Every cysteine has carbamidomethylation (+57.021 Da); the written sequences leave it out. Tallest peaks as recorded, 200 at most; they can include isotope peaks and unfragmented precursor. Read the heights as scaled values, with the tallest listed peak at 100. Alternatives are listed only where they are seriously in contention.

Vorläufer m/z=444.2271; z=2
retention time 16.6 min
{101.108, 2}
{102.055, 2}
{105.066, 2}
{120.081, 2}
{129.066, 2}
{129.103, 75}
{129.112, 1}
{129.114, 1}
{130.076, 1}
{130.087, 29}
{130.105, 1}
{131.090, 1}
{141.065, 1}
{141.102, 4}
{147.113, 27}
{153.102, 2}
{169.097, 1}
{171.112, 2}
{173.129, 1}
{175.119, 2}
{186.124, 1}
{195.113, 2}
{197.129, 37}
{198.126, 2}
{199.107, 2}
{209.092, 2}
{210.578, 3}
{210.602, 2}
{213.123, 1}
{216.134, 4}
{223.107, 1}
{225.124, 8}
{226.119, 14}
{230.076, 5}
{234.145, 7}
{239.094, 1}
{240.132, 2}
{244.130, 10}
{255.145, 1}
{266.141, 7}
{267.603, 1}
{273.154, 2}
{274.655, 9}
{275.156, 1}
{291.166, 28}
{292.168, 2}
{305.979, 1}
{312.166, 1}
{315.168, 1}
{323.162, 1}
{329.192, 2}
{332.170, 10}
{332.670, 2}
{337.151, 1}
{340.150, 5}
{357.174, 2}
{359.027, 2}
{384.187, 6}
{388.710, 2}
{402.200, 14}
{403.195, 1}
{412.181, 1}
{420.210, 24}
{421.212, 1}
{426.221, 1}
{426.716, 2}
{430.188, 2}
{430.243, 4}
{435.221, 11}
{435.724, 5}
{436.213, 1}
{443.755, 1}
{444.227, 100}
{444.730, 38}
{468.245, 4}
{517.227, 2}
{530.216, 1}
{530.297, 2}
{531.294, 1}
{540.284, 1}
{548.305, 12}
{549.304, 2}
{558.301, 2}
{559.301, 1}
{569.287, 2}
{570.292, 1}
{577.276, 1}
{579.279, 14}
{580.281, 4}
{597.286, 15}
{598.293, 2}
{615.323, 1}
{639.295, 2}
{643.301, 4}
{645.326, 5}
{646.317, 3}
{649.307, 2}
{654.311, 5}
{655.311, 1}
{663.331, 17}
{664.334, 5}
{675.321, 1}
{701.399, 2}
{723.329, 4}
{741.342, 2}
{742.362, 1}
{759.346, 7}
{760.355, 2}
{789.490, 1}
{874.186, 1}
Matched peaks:
147.113	y1 +K
234.145	y2 +S
291.166	y3 +G
420.210	y4 +E
548.305	y5 +K
274.655	y5^2+
663.331	y6 +D
332.170	y6^2+
388.710	y7^2+ +L
225.124	b2 +[-17.0265]-QL
340.150	b3 +D
468.245	b4 +K
597.286	b5 +E
654.311	b6 +G
741.342	b7 +S
129.103	y1-H2O
130.087	y1-NH3
216.134	y2-H2O
273.154	y3-H2O
402.200	y4-H2O
530.297	y5-H2O
266.141	y5-NH3^2+
645.326	y6-H2O
323.162	y6-H2O^2+
579.279	b5-H2O
723.329	b7-H2O
197.129	a2
435.221	prec-H2O^2+
444.227	prec^2+
244.130	internal DK
315.168	internal KEG
101.108	imm K
102.055	imm E
131.090	y1-NH3 M+1
275.156	y5^2+ M+1
292.168	y3 M+1
332.670	y6^2+ M+1
421.212	y4 M+1
435.724	prec-H2O^2+ M+1
444.730	prec^2+ M+1
549.304	y5 M+1
580.281	b5-H2O M+1
598.293	b5 M+1
655.311	b6 M+1
664.334	y6 M+1
Best hit: [-17.0265]-QLDKEGSK
Match probability: 99%
PTMs: cyclisation to pyroglutamate on the N-terminus; Chemical formula: C37H62N10O15; Bonds covered: 7 of 7; Species: Clostridioides difficile; Residues whose order the peaks leave open: none

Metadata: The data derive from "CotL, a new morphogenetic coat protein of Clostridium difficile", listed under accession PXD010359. Sampled organism(s): Clostridioides difficile 630. The sample: strain: 630; material: spores; extract: total spore proteins, urea 8 M. Digestion was done with trypsin. Instrument: Q Exactive HF; fragmentation: HCD.